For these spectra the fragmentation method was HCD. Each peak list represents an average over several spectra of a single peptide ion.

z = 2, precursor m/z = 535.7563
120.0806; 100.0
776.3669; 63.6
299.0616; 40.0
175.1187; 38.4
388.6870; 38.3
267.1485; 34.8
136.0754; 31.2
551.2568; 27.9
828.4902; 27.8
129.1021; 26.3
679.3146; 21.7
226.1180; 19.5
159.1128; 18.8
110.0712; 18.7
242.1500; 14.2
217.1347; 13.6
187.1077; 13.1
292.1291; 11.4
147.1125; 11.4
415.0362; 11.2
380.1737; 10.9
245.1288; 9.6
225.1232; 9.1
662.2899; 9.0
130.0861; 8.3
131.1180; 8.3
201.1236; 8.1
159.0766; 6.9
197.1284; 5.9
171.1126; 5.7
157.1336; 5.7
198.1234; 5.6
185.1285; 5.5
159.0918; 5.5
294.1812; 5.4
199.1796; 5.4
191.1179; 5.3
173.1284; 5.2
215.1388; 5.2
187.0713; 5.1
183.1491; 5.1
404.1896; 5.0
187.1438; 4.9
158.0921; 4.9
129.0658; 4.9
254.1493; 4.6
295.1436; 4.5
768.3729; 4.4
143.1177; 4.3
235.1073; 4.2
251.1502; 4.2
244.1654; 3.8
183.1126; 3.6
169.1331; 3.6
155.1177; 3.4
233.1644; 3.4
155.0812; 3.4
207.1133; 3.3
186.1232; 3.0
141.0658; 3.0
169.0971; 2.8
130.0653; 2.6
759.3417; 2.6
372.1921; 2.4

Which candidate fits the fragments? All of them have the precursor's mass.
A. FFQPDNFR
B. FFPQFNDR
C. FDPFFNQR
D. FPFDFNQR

B
Number of matched b and y ions: 5 for A, 7 for B, 1 for C and 3 for D.

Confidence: 99%
Ion assignments: 120.08 immonium F, 158.09 y1-NH3, 175.12 y1, 198.12 int(PQ-CO), 217.13 int(FP-CO), 226.12 int(PQ), 245.13 int(FP), 267.15 a2, 295.14 b2, 380.17 y6-NH3 2+, 388.69 y6 2+, 404.19 y3, 551.26 y4, 662.29 y5-NH3, 679.31 y5, 759.34 y6-NH3, 776.37 y6